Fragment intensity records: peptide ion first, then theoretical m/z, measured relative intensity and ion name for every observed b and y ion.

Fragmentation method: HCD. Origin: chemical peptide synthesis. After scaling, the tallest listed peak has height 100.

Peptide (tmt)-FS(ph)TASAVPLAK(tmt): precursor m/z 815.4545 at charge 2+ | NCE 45
376.276 69 y1
377.239 49 b1
447.313 53 y2
544.237 2 b2
560.397 11 y3
657.450 100 y4
716.322 1 b4
756.518 8 y5
827.555 2 y6
914.587 3 y7
985.624 1 y8

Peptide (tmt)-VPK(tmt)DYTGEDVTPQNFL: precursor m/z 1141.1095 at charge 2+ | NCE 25
329.239 28 b1
393.213 3 y3
521.272 1 y4
618.325 100 y5
674.879 3 b8++
719.372 17 y6
732.393 22 b9++
781.927 12 b10++
783.549 2 b3
818.441 4 y7
832.451 45 b11++
880.977 3 b12++
898.576 22 b4
933.468 1 y8
945.006 26 b13++
976.994 7 y15++
1002.028 46 b14++
1075.562 53 b15++
1162.687 3 b6
1219.709 1 b7
1348.751 4 b8
1383.643 4 y12
1463.778 8 b9
1562.847 10 b10
1663.894 29 b11
1952.980 3 y15

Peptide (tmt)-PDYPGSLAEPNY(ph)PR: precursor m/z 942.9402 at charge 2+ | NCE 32
175.119 3 y1
272.172 10 y2
442.250 100 b2
515.201 3 y3
605.313 34 b3
702.366 2 b4
726.297 45 y5
759.387 4 b5
846.419 5 b6
855.340 3 y6
926.377 7 y7
959.504 8 b7
1030.541 8 b8
1039.461 3 y8
1126.493 3 y9
1159.583 22 b9
1183.514 9 y10
1280.567 18 y11
1370.679 1 b11
1443.630 8 y12
1613.709 1 b12

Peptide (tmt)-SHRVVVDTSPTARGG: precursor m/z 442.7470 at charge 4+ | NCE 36
270.171 2 b5+++
279.653 19 y6++
289.162 2 y3
305.685 6 b3++
341.536 3 b7+++
355.219 4 b4++
360.199 15 y4
375.219 1 b8+++
404.753 23 b5++
454.287 17 b6++
461.247 39 y5
511.801 100 b7++
558.299 51 y6
562.325 19 b8++
605.841 7 b9++
645.331 3 y7

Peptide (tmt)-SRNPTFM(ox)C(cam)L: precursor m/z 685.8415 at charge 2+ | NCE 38
132.102 5 y1
292.133 100 y2
317.202 10 b1
342.703 5 b4++
393.227 50 b5++
439.168 15 y3
466.761 80 b6++
473.303 20 b2
540.279 20 b7++
587.346 35 b3
620.294 10 b8++
784.337 5 y6
785.447 15 b5
932.515 20 b6

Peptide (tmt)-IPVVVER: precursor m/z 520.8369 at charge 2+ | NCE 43
175.119 100 y1
304.162 7 y2
343.254 68 b1
403.230 5 y3
440.307 4 b2
502.298 6 y4
539.375 21 b3
601.367 3 y5
638.444 15 b4
698.420 53 y6
737.512 4 b5
866.555 3 b6

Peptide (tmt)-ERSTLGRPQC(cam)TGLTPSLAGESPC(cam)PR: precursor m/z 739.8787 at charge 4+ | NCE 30
265.131 10 y4++
272.172 10 y2
529.255 40 y4
562.637 5 b13+++
585.782 25 y11++
596.319 55 b14+++
616.287 40 y5
657.681 55 b16+++
695.375 25 b17+++
707.875 10 b10++
719.055 35 b18+++
738.062 10 b19+++
745.330 20 y6
781.076 15 b20+++
802.351 100 y7
810.087 10 b21+++
842.438 5 b22+++
843.451 20 b13++
873.388 75 y8
893.975 100 b14++
986.018 70 b16++
1042.560 25 b17++
1073.504 15 y10
1078.078 10 b18++
1106.589 10 b19++
1170.557 20 y11

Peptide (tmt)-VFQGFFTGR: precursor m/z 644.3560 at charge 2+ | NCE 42
175.119 66 y1
232.140 19 y2
329.239 82 b1
333.188 10 y3
476.307 42 b2
480.257 13 y4
604.366 37 b3
627.325 9 y5
661.387 100 b4
684.346 30 y6
808.456 55 b5
812.405 18 y7
955.524 13 b6
959.473 55 y8
1056.572 3 b7